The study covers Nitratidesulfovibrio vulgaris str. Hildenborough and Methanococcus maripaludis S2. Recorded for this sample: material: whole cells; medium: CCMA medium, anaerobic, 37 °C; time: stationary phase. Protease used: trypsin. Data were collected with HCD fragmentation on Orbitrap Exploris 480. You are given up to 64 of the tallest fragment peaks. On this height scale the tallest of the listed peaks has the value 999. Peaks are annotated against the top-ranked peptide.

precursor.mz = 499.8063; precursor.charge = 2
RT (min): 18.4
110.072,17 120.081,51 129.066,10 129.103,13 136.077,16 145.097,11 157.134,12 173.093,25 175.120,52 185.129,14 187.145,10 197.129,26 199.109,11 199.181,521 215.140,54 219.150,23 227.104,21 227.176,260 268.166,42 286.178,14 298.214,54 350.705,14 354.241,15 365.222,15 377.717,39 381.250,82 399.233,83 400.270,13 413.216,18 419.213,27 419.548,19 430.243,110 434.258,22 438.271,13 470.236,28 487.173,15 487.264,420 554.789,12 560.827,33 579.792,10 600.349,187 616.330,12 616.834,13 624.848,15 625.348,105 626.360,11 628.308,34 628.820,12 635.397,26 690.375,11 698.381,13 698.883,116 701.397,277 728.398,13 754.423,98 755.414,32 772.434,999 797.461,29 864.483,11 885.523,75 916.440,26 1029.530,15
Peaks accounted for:
y_1+	175.120
y_4+	430.243
y_5+	487.264
y_6+	600.349
y_7+	701.397
y_8+	772.434
y_9+	885.523
b_2+	227.176
b_3+	298.214
y_4-NH3+	413.216
y_5-NH3+	470.236
y_8-H2O+	754.423
y_8-NH3+	755.414
y_8-H2O++	377.717
y_9-H2O++	434.258
b_4-H2O+	381.250
a_2+	199.181
int AT-CO	145.097
int IA-CO	157.134
int AT	173.093
int IA	185.129
int TI-CO	187.145
int TI-H2O	197.129
int TI	215.140
int IGP	268.166
int IAT	286.178
Putative peptide: IIATIGPASR
Probability correct: 99%
Modifications: none
Molecular formula: C44H79N13O13
Monoisotopic mass: 997.5920 Da
Backbone bonds with an ion: 7 of 9
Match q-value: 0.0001
Precursor neutral mass: 997.598 Da
Order not shown by the fragments: P7-S9